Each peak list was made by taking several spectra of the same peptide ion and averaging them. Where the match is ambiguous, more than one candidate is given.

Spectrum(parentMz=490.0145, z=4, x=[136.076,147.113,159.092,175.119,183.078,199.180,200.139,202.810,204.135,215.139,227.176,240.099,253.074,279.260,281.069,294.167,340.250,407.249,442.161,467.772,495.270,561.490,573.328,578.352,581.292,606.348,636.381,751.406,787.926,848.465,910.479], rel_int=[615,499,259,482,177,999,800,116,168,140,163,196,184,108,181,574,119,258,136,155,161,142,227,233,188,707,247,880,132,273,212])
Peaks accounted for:
147.11,y1
204.14,y2
573.33,y5
910.48,y8
294.17,b2
407.25,b3
606.35,b5
848.47,b7
578.35,a5
Peptide call: RHLQALEQAAEHLQQGK - 99%
Elemental formula: C83H137N29O26; Explained intensity: 32%; Bond coverage: 8 of 16; Protein match: tRNA modification GTPase MnmE (mnmE, P25522); Order not fixed by the main ion series: R1-H2, Q4-A5, L6-E7, Q8-A9, A10-H12, L13-Q15

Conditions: Taxonomy: Escherichia coli. These are HCD spectra.